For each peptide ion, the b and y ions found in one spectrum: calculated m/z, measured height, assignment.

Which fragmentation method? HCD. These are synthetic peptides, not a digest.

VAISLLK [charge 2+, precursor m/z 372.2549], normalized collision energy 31
147.11	479	y1
171.11	618	b2
260.20	908	y2
284.20	24	b3
287.20	11	y5(2+)
371.23	33	b4
373.28	260	y3
460.31	815	y4
573.40	728	y5
644.43	999	y6

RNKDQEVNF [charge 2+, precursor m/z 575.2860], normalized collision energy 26
166.09	86	y1
257.64	11	b4(2+)
271.15	29	b2
280.13	653	y2
321.67	19	b5(2+)
379.20	96	y3
386.19	92	b6(2+)
399.25	64	b3
435.73	543	b7(2+)
492.75	843	b8(2+)
508.24	40	y4
514.27	230	b4
636.30	83	y5
642.33	106	b5
771.37	341	b6
870.44	999	b7
984.49	58	b8

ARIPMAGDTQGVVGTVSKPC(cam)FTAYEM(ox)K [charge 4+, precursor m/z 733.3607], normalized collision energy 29
147.11	148	y1
294.15	129	y2
341.23	115	b3
457.23	194	b9(2+)
521.26	114	b10(2+)
549.77	678	b11(2+)
569.32	167	b5
581.75	77	y9(2+)
599.31	348	b12(2+)
640.36	225	b6
645.80	85	y10(2+)
677.35	128	b14(2+)
689.31	185	y11(2+)
697.38	148	b7
738.85	85	y12(2+)
777.41	112	b16(2+)
789.37	251	y13(2+)
812.41	377	b8
817.88	999	y14(2+)
867.42	792	y15(2+)
913.46	291	b9
945.46	372	y17(2+)
1013.51	129	b20(2+)
1041.51	124	b10
1098.54	490	b11
1162.49	361	y9
1197.60	194	b12

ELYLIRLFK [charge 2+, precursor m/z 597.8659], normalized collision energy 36
147.11	157	y1
243.13	332	b2
294.18	117	y2
395.27	56	y6(2+)
406.20	100	b3
407.27	42	y3
476.80	131	y7(2+)
519.28	12	b4
533.34	34	y8(2+)
563.37	255	y4
676.45	636	y5
788.47	76	b6
789.53	737	y6
901.55	44	b7
952.60	999	y7
1048.62	54	b8
1065.68	38	y8

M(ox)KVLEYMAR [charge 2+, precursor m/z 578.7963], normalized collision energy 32
175.12	115	y1
246.16	34	y2
276.14	305	b2
375.21	277	b3
377.20	48	y3
488.29	28	b4
505.28	68	y8(2+)
540.26	245	y4
617.33	16	b5
669.30	321	y5
780.40	11	b6
782.39	999	y6
881.45	830	y7
911.44	10	b7
1009.55	66	y8

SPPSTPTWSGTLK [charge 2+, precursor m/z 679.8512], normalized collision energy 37
147.11	145	y1
185.09	809	b2
260.20	87	y2
282.14	177	b3
361.24	56	y3
369.18	53	b4
418.27	193	y4
445.24	58	y8(2+)
470.22	24	b5
495.77	20	y9(2+)
505.30	359	y5
587.81	55	y11(2+)
636.34	288	y12(2+)
691.38	285	y6
792.43	119	y7
854.40	10	b8
889.48	999	y8
990.53	191	y9
1077.56	277	y10
1174.61	911	y11

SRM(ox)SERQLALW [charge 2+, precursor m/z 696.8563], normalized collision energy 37
205.10	999	y1
244.14	260	b2
318.18	622	y2
382.18	188	b6(2+)
389.22	23	y3
446.21	39	b7(2+)
502.75	46	b8(2+)
538.27	157	b9(2+)
594.81	118	b10(2+)
607.25	86	b5
763.35	34	b6
786.46	265	y6
915.50	294	y7
1002.54	357	y8
1149.57	37	y9

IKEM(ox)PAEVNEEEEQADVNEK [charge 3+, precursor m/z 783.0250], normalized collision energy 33
147.11	176	y1
242.19	123	b2
276.16	171	y2
343.68	55	b6(2+)
371.23	45	b3
390.20	734	y3
402.20	26	y7(2+)
408.20	76	b7(2+)
457.74	49	b8(2+)
489.27	557	y4
514.76	82	b9(2+)
518.26	369	b4
579.28	241	b10(2+)
604.29	722	y5
643.80	72	b11(2+)
675.33	999	y6
686.35	158	b6
708.32	73	b12(2+)
772.84	40	b13(2+)
803.39	507	y7
815.40	457	b7
836.87	19	b14(2+)
872.39	17	b15(2+)
914.47	506	b8
932.43	659	y8
1028.51	242	b9
1061.47	512	y9
1157.55	114	b10
1190.52	215	y10
1286.59	65	b11
1319.56	61	y11
1415.64	72	b12
1433.60	23	y12

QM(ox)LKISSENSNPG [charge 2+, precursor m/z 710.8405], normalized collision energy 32
173.09	999	y2
276.10	43	b2
287.14	41	y3
389.19	29	b3
517.28	12	b4
524.26	9	b9(2+)
567.78	26	b10(2+)
630.36	30	b5
804.43	9	b7
933.47	11	b8
1047.51	12	b9
1134.55	15	b10
1248.59	73	b11

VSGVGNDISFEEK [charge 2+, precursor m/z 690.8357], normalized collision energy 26
147.11	51	y1
187.11	187	b2
244.13	157	b3
276.16	102	y2
343.20	183	b4
400.22	31	b5
405.20	70	y3
491.23	5	y8(2+)
514.26	23	b6
519.74	24	y9(2+)
552.27	76	y4
569.27	79	y10(2+)
597.79	199	y11(2+)
629.29	44	b7
639.30	327	y5
641.30	276	y12(2+)
742.37	27	b8
752.38	141	y6
829.41	7	b9
867.41	138	y7
976.47	7	b10
981.45	155	y8
1038.47	999	y9
1105.52	25	b11
1137.54	88	y10
1194.56	286	y11
1234.56	15	b12
1281.60	153	y12

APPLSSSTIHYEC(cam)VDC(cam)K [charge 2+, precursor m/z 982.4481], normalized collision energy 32
147.11	41	y1
169.10	439	b2
266.15	236	b3
307.14	469	y2
379.23	96	b4
422.17	203	y3
466.27	48	b5
521.24	55	y4
642.32	28	b12(2+)
681.27	202	y5
741.38	34	b8
793.33	30	y13(2+)
810.31	138	y6
854.46	37	b9
898.40	230	y15(2+)
946.93	999	y16(2+)
973.38	235	y7
991.52	62	b10
1110.43	375	y8
1154.58	48	b11
1223.52	104	y9
1283.63	39	b12
1324.57	101	y10
1411.60	126	y11
1498.63	147	y12
1542.73	32	b14
1585.66	239	y13
1657.75	89	b15
1698.75	78	y14
1795.80	536	y15

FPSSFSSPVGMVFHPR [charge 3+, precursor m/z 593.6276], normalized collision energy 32
175.12	69	y1
205.12	74	y3(2+)
245.13	127	b2
272.17	457	y2
278.65	104	y4(2+)
328.19	103	y5(2+)
332.16	47	b3
393.71	54	y6(2+)
409.23	318	y3
419.19	122	b4
422.22	130	y7(2+)
471.75	20	y8(2+)
520.28	220	y9(2+)
556.30	811	y4
563.79	85	y10(2+)
566.26	46	b5
607.31	64	y11(2+)
653.29	23	b6
655.37	488	y5
680.85	54	y12(2+)
724.36	72	y13(2+)
740.33	275	b7
767.88	110	y14(2+)
786.41	182	y6
816.40	42	y15(2+)
837.38	7	b8
843.43	999	y7
936.45	19	b9
942.50	143	y8
993.47	147	b10
1039.55	232	y9
1124.51	52	b11
1126.58	53	y10
1213.61	47	y11
1223.58	15	b12
1360.68	9	y12

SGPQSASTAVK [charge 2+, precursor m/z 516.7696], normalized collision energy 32
145.06	32	b2
147.11	202	y1
242.11	65	b3
246.18	133	y2
317.22	57	y3
370.17	51	b4
418.27	62	y4
444.74	999	y9(2+)
473.25	64	y10(2+)
505.30	128	y5
576.34	197	y6
663.37	618	y7
791.43	176	y8
888.48	38	y9

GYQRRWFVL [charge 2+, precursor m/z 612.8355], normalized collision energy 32
132.10	574	y1
221.09	384	b2
231.17	881	y2
331.18	808	b5(2+)
424.22	461	b6(2+)
438.76	181	y6(2+)
497.75	999	b7(2+)
502.79	213	y7(2+)
505.25	337	b4
547.29	978	b8(2+)
584.32	165	y8(2+)
661.35	329	b5
720.42	527	y5